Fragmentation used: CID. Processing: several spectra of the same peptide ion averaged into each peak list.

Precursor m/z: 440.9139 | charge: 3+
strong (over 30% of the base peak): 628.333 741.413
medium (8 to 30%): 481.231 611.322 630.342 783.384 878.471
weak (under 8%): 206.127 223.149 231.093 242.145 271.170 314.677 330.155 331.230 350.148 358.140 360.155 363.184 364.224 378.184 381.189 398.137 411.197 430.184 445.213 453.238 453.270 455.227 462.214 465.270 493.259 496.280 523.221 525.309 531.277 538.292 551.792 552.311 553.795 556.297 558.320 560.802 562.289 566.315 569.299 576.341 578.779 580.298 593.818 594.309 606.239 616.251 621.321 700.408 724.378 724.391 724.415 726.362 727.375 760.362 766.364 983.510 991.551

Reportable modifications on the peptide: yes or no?
No, there is none to report.

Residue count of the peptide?
Peptide length = 12 residues.

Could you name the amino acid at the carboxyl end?
That is arginine (R).

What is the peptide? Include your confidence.
* VTEIHLPGEGLR | 99%

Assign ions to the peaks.
- internal TE, 231.093
- y2-NH3, 271.170
- b3, 330.155
- internal IHL, 364.224
- internal TEIH, 481.231
- y9++, 496.280
- y5, 531.277
- y10-H2O++, 551.792
- a5, 552.311
- y10++, 560.802
- b5-H2O, 562.289
- b5, 580.298
- y11++, 611.322
- y6, 628.333
- y7-NH3, 724.391
- y7, 741.413
- y8, 878.471
- y9, 991.551

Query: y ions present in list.
y5, y6, y7, y8, y9, y10 and y11.

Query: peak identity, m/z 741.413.
That peak, m/z 741.413, is y7: the last 7 residues (LPGEGLR), charge 1+.

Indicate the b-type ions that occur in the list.
b3 and b5.